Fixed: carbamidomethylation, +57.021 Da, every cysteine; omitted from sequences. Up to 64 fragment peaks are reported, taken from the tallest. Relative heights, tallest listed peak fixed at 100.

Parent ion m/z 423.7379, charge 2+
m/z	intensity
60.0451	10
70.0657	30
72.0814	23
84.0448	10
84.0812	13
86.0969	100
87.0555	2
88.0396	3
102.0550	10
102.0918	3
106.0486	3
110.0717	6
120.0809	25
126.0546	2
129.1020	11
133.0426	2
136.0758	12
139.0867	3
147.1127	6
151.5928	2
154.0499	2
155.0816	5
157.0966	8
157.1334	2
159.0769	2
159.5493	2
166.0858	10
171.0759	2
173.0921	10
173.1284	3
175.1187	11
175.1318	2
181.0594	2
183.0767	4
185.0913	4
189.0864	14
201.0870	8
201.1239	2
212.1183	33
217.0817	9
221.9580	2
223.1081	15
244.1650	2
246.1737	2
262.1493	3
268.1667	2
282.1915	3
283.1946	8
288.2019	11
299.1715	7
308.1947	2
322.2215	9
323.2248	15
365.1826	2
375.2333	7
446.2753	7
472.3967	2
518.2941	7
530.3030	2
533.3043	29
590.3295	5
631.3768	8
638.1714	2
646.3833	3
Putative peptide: EAISALSR
Match confidence: very strong, 98%
Modifications: none | Chemical formula: C35H63N11O13 | Calculated monoisotopic mass: 845.4607 Da | Matched intensity: 38% | Backbone bonds with an ion: 6 of 7 | Organism: Homo sapiens | Measured neutral mass: 845.461 Da | Order not fixed by the main ion series: E1-A2
Ions assigned: 60.0451 imm. S, 84.0448 imm. E-H2O, 86.0969 imm. L/I, 102.0550 a1, 173.0921 a2, 175.1187 y1, 183.0767 b2-H2O, 201.0870 b2, 262.1493 y2, 375.2333 y3, 446.2753 y4, 533.3043 y5, 646.3833 y6

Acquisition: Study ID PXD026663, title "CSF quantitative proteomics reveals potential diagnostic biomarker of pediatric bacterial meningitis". Species of origin: Homo sapiens. CSF 50 ul, RapigestSF denaturation, DTT reduction, IAM alkylation, overnight trypsin digestion, desalting; nanoLC (EASY-nLC 1000) Q Exactive Plus, 120 min gradient, DDA HCD. Recorded for this sample: material: cerebrospinal fluid. Peptides were produced with trypsin as the protease. Processing: isotope clusters collapsed and converted to charge 1; other peaks left as measured.